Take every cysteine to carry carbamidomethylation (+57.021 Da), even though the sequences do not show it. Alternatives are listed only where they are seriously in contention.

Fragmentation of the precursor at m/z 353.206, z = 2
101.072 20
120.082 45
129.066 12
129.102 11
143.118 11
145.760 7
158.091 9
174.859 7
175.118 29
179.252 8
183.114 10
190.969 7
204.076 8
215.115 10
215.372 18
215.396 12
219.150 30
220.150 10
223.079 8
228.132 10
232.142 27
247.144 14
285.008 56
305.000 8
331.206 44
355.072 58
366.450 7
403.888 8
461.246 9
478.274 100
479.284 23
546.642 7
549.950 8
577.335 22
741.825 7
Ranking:
1. GAVFVGR, probability 99%
Share of listed intensity explained: 52%; Neutral mass: 704.397 Da; Residues whose order the peaks leave open: G1-A2
Peak annotations:
- y1+ +R, 175.118
- y2+ +G, 232.142
- y3+ +V, 331.206
- y4+ +F, 478.274
- y5+ +V, 577.335
- b2+ +GA, 129.066
- b3+ +V, 228.132
- y1-NH3+, 158.091
- y2-NH3+, 215.115
- y4-NH3+, 461.246
- a2+, 101.072
- internal-VF, 247.144
- Imm-F, 120.082

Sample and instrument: Source organism: Mycobacterium tuberculosis. The sample: material: cells; medium: Middlebrook 7H9 with OADC; extract: whole-cell lysate, in-gel trypsin digest. The digesting enzyme was trypsin. The instrument used was Q Exactive.